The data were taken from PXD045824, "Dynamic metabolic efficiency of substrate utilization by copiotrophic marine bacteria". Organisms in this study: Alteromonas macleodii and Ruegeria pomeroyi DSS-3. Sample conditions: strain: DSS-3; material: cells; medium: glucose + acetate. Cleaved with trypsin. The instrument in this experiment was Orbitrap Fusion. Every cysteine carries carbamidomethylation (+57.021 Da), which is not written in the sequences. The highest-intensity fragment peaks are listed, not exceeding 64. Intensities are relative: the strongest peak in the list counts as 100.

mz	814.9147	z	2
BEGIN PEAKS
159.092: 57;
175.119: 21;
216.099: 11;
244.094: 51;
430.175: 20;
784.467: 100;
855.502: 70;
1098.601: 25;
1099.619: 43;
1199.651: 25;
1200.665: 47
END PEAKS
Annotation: 159.092 Imm-W, 175.119 y1, 216.099 a2, 244.094 b2, 430.175 b3, 784.467 y8, 855.502 y9, 1098.601 y11, 1199.651 y12
Candidates:
- NEWTGWAPTALLGGR [90%]
Modified residues: none; Formula: C74H109N21O21; Matched intensity: 81%; Protein: D-isomer specific 2-hydroxyacid dehydrogenase family protein (SPO0632, Q5LVR8); Species: Ruegeria pomeroyi; Observed mass: 1627.815 Da